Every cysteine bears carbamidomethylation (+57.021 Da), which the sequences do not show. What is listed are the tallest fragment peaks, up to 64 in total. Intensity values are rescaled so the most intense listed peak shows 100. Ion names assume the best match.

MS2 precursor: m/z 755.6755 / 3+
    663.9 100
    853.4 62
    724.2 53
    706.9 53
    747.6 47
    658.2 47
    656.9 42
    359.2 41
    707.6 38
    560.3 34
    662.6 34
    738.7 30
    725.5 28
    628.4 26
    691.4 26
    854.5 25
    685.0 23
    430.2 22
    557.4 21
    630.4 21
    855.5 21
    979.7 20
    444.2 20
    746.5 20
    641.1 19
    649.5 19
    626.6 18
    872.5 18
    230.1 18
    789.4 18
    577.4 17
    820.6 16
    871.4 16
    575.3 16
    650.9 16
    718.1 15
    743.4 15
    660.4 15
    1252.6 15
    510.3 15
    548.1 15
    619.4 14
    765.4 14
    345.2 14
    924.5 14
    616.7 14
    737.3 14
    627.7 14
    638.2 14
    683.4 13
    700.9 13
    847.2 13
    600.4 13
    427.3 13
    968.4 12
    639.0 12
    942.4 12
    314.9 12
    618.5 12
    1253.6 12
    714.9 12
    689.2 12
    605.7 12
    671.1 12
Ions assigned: {"359.2": "y3 +PSR", "430.2": "y4 +A", "577.4": "y5 +M[Oxidation]", "724.2": "y6 +M[Oxidation]", "853.4": "y7 +E", "1252.6": "y11", "662.6": "y12²⁺ +A", "230.1": "b2 +TQ", "345.2": "b3 +D", "444.2": "b4 +V", "557.4": "b5 +L", "628.4": "b6 +A", "871.4": "b8 +QD", "942.4": "b9 +A", "706.9": "b14²⁺", "560.3": "y5-NH3", "746.5": "y14-H2O²⁺", "924.5": "b9-H2O", "600.4": "a6", "1253.6": "y11+i"}
Leading candidate: TQDVLAQDAAGDNLEM[Oxidation]M[Oxidation]APSR
Confidence: 99%
Modifications: oxidation on M16 and oxidation on M17 | Mass error: -0.1 ppm | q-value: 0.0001

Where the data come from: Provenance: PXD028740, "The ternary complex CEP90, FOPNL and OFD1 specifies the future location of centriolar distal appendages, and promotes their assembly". Biological source: Homo sapiens. Proteolysis was carried out with trypsin. Instrument: Orbitrap Fusion (fragmentation by CID). MS2 resolution: low (0.5 m/z tolerance).